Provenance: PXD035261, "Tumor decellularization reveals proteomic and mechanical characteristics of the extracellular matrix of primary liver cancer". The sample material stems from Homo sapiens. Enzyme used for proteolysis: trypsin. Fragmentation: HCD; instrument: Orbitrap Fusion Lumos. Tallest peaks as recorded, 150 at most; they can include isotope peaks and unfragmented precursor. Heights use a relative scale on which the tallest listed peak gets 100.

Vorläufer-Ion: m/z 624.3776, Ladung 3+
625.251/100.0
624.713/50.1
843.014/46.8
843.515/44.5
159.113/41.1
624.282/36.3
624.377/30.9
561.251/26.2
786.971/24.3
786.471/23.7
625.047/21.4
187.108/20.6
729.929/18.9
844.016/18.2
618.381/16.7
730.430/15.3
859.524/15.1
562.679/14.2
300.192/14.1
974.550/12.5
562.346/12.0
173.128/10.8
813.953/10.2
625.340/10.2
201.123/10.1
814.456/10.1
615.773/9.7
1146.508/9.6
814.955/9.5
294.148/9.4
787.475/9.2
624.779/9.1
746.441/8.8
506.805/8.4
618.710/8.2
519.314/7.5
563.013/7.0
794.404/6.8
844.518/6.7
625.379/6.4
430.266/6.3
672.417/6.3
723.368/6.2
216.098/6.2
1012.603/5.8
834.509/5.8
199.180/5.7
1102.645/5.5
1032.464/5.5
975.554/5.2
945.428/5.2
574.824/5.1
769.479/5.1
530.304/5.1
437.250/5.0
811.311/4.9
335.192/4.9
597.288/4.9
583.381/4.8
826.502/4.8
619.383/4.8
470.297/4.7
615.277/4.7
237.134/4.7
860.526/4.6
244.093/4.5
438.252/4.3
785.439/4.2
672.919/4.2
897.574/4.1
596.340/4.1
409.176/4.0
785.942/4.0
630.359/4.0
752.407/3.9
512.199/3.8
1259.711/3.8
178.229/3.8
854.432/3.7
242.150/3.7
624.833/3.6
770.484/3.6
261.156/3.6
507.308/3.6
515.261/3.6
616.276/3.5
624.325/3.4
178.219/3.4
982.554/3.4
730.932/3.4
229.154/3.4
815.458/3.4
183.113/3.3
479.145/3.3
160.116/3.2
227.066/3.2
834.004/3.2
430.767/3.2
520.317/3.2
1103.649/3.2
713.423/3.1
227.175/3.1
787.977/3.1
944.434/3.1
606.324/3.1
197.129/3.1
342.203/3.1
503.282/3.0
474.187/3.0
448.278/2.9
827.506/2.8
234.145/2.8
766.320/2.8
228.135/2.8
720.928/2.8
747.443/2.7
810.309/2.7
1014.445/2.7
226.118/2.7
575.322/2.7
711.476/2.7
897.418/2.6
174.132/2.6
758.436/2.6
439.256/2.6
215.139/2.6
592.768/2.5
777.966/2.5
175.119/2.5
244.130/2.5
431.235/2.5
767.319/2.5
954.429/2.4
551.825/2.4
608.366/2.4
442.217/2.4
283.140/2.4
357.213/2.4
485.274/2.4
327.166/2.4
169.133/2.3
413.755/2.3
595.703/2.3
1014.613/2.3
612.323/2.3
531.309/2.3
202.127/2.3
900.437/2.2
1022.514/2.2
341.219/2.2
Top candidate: SVLLDKIKN(deam)LQVALTSK 99%
Modifications: deamidation on N9 | Molecular formula: C84H151N21O26 | Theoretical neutral mass: 1870.1139 Da | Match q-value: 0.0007 | Source protein: Collagen alpha-3(VI) chain (COL6A3, P12111) | Location: 2467-2483 | Species: Homo sapiens | Neutral mass: 1870.111 Da
Explained peaks: precursor+++ 13C (624.713); y15++ (843.014); y15++ 13C (843.515); a2 (159.113); precursor+++ (624.377); y14++ 13C (786.971); y14++ (786.471); precursor+++ 13C2 (625.047); b2 (187.108); y13++ (729.929); y15++ 13C2 (844.016); y6 (618.381); y13++ 13C (730.430); y8 (859.524); y15+++ 13C (562.679); b3 (300.192); y9 (974.550); y15+++ (562.346); y14++ 13C2 (787.475); y7 (746.441); b9++ (506.805); y5 (519.314); y15+++ 13C2 (563.013); y15++ 13C3 (844.518); precursor+++ 13C3 (625.379); y8++ (430.266); y12++ (672.417); b9 (1012.603); y15-H2O++ 13C (834.509); LL-CO internal (199.180); y10 (1102.645); y9 13C (975.554); b7 (769.479); y3 (335.192); y6 13C (619.383); LLDK internal (470.297); y8 13C (860.526); y12++ 13C (672.919); b8 (897.574); LQ internal (242.150); b7 13C (770.484); b9++ 13C (507.308); y13++ 13C2 (730.932); a2 13C (160.116); y15-H2O++ (834.004); y8++ 13C (430.767); y5 13C (520.317); y10 13C (1103.649); LL internal (227.175); y14++ 13C3 (787.977); LT-H2O internal (197.129); LLD internal (342.203); y4 (448.278); y2 (234.145); QV internal (228.135); y13-H2O++ (720.928); y7 13C (747.443); LT internal (215.139); y14-NH3++ (777.966); DK internal (244.130); y10++ (551.825); y11++ (608.366); LDK internal (357.213); KN(deam)LQ internal (485.274); LQV internal (341.219)